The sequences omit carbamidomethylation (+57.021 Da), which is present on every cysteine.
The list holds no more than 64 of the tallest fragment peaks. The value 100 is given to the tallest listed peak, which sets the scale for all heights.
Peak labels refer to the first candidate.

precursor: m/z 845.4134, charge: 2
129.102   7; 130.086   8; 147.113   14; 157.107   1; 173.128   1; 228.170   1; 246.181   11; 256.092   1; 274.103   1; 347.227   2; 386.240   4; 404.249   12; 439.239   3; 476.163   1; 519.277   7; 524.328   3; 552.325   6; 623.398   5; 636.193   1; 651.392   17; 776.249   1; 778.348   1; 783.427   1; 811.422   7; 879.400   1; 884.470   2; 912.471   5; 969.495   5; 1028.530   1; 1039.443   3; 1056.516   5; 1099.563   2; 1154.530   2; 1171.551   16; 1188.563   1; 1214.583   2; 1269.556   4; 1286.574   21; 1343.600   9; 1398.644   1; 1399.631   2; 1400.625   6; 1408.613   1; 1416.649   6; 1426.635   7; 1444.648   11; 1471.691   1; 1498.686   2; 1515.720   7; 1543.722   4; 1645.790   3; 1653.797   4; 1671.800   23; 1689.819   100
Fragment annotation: 129.102 (y1-H2O), 130.086 (y1-NH3), 147.113 (y1), 228.170 (y2-H2O), 246.181 (y2), 256.092 (int DGT-H2O), 274.103 (int DGT), 347.227 (y3), 386.240 (y4-H2O), 404.249 (y4), 439.239 (b4), 519.277 (y5), 524.328 (a5), 552.325 (b5), 623.398 (a6), 651.392 (b6), 783.427 (a7), 811.422 (b7), 879.400 (y9), 884.470 (a8), 912.471 (b8), 969.495 (b9), 1028.530 (a10), 1039.443 (y10), 1056.516 (b10), 1154.530 (b11-NH3), 1171.551 (b11), 1269.556 (b12-NH3), 1286.574 (b12), 1343.600 (b13), 1416.649 (a14), 1426.635 (b14-H2O), 1444.648 (b14), 1515.720 (y15-H2O), 1543.722 (b15), 1689.819 (p)
Best match: RGPQLVCTGSDDGTVK
How sure: 0.99
PTMs: only the fixed ones
Monoisotopic mass: 1688.8152 Da
Share of listed intensity explained: 85%
Bonds covered: 12 of 15

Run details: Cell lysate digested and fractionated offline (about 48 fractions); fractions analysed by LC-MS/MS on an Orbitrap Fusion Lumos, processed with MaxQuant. Enzyme: trypsin. Spectra were acquired on Orbitrap Fusion Lumos.